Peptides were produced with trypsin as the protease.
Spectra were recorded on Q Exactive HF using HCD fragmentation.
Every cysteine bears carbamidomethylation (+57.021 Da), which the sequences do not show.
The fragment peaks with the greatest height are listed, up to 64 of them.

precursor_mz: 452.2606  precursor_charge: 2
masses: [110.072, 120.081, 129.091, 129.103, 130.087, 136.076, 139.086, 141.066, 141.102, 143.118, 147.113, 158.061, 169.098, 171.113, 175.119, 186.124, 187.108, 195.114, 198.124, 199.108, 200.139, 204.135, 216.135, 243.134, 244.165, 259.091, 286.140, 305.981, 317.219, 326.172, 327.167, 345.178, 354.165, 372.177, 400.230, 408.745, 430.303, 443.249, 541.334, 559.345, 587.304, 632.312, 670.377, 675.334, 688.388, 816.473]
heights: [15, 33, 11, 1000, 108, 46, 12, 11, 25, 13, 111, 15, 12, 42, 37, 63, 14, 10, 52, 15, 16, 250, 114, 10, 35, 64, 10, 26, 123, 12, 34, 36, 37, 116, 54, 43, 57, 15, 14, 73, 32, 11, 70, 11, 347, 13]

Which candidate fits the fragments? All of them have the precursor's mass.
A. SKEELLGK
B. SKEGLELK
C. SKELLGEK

Which one? A, SKEELLGK. Matched b and y ions by option: 10 for A, 7 for B and 7 for C.

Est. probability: 99%
Matched peaks: {"y1-H2O": 129.10, "y1-NH3": 130.09, "internal LG-CO": 143.12, "y1": 147.11, "internal LG": 171.11, "y2-H2O": 186.12, "y2-NH3": 187.11, "b2-H2O": 198.12, "b2-NH3": 199.11, "y2": 204.14, "b2": 216.14, "internal EL": 243.13, "internal EE": 259.09, "y3": 317.22, "b3-H2O": 327.17, "b3": 345.18, "internal EEL-H2O": 354.17, "internal EEL": 372.18, "y7-NH3++": 400.23, "y7++": 408.75, "y4": 430.30, "y5-H2O": 541.33, "y5": 559.35, "b5": 587.30, "y6-H2O": 670.38, "y6": 688.39}